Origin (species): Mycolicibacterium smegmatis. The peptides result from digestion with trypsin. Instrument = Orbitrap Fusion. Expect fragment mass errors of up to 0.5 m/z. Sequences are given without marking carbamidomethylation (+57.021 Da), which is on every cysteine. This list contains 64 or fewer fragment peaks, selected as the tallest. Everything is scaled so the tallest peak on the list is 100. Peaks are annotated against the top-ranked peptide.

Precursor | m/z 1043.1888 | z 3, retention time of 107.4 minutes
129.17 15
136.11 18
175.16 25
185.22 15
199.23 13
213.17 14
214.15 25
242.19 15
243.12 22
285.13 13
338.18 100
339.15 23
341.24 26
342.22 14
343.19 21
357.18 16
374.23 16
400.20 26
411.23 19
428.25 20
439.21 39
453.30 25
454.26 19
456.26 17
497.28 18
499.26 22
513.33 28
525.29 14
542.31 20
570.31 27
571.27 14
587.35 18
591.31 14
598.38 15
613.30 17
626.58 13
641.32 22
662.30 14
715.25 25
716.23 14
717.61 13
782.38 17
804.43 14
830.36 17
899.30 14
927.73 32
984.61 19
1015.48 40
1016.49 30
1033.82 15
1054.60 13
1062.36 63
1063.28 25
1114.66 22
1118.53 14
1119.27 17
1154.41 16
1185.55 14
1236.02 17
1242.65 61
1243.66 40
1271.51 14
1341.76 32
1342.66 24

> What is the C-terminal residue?
Arginine, R.

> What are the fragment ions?
175.16: y1 | 338.18: y2 | 453.30: y3 | 715.25: y5 | 830.36: y6 | 1015.48: y8 | 1114.66: y9 | 1185.55: y10 | 1242.65: y11 | 1341.76: y12 | 899.30: y17^2+ | 927.73: y18^2+ | 1033.82: y20^2+ | 1062.36: y21^2+ | 1118.53: y22^2+ | 1154.41: y23^2+ | 214.15: b3 | 285.13: b4 | 456.26: b6 | 587.35: b7 | 439.21: b6-NH3 | 570.31: b7-NH3 | 641.32: b8-NH3 | 428.25: a6 | 136.11: immonium Y | 716.23: y5 iso1 | 1016.49: y8 iso1 | 1243.66: y11 iso1 | 1342.66: y12 iso1

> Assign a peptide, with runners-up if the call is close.
GGVAGNMAYAIGVLGGDVALVGAVGKDFDDYR
Estimated probability: 0.99
Alternatives: nothing close